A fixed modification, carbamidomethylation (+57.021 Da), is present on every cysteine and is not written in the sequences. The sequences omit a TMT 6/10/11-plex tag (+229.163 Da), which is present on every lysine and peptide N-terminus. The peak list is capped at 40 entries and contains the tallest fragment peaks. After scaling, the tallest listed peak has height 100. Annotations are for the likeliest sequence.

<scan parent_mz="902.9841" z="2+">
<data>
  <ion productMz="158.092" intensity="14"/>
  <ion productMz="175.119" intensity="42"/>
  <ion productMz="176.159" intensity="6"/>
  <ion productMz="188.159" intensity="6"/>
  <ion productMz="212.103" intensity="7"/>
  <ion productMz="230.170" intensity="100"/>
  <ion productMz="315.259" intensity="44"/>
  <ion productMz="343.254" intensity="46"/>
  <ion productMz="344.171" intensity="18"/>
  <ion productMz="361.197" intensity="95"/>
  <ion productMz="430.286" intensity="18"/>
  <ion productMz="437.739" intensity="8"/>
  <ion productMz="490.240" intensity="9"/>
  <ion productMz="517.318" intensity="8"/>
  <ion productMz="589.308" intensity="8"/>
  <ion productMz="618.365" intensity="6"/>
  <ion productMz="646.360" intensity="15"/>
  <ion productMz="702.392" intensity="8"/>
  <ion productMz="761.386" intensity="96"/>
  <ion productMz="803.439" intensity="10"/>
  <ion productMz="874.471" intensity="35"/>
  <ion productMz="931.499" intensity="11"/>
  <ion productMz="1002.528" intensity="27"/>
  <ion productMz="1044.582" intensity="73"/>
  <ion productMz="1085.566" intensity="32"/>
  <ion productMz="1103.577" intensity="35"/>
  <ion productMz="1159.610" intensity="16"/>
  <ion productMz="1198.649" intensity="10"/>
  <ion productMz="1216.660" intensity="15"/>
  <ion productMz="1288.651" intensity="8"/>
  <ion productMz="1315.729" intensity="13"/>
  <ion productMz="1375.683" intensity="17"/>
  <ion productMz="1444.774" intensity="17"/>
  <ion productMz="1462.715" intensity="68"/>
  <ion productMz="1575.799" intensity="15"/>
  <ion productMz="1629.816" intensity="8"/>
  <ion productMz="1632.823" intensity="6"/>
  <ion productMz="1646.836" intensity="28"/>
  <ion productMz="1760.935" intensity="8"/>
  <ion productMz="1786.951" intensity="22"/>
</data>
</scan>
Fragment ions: 158.09 [y1-NH3], 175.12 [y1], 230.17 [tag ion], 315.26 [a1], 343.25 [b1], 344.17 [y2-NH3], 361.20 [y2], 430.29 [b2], 490.24 [y3], 517.32 [b3], 589.31 [y4], 618.37 [a4], 646.36 [b4], 702.39 [y5], 761.39 [b5], 803.44 [y6], 874.47 [b6], 931.50 [y7], 1002.53 [b7], 1044.58 [y8], 1085.57 [b8-H2O], 1103.58 [b8], 1159.61 [y9], 1198.65 [b9-H2O], 1216.66 [b9], 1288.65 [y10], 1315.73 [b10], 1375.68 [y11], 1444.77 [b11], 1462.72 [y12]
Proposed sequence: ISSEDIQTLVEWR (near certain)
Calculated monoisotopic mass: 1803.9570 Da
Explained intensity: 89%
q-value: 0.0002
Protein match: Orotate phosphoribosyltransferase (pyrE, P65916)
Protein positions: 187-199
Species: Staphylococcus aureus
Stretches of unproven order: none

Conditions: The sample is from Staphylococcus aureus. The sample: tmt mix: ticagrelor doses and temperatures (2D thermal proteome profiling). Cleaved with trypsin. Instrument for these spectra: Q Exactive.